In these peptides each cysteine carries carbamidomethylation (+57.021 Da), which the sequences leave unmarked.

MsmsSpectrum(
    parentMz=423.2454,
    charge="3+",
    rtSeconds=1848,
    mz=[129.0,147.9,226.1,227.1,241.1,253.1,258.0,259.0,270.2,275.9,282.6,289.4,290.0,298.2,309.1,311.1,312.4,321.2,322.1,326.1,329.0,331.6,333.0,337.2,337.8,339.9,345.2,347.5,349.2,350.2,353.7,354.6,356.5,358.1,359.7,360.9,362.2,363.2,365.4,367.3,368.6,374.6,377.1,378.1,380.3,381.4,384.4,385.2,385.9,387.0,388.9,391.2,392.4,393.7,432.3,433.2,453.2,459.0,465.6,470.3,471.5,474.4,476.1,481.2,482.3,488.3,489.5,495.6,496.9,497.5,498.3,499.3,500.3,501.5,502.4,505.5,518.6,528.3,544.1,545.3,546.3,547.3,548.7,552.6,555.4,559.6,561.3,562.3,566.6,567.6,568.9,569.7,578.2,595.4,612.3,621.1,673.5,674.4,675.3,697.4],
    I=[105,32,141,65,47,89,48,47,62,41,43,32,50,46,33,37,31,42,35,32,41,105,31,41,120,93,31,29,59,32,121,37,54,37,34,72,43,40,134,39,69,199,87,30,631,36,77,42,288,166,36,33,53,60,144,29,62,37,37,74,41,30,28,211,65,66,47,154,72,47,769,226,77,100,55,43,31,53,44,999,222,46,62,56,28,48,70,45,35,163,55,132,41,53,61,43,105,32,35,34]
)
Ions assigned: 432.3 y3, 545.3 y4, 673.5 y5, 270.2 b2, 498.3 b4, 595.4 b5, 374.6 b9+++, 253.1 b2-NH3, 481.2 b4-NH3, 385.9 y6++ or y9+++, 433.2 y3 isotope, 482.3 b4-NH3 isotope, 499.3 b4 isotope, 546.3 y4 isotope, 674.4 y5 isotope
Assignment: LRNNPKLRQE [confident]
Formula: C53H94N20O16; Precursor mass error: -1.0 ppm; Share of listed intensity explained: 39%; Protein match: Cytosine-containing mismatch-binding protein 1 (cmb1, Q10241); Position in protein: 137-146

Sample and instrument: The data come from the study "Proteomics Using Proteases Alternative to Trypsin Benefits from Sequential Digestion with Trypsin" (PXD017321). This one is from Schizosaccharomyces pombe OY26. The spectra come from LTQ Orbitrap Elite, and fragmentation was by CID. MS2 resolution: low (0.5 m/z tolerance).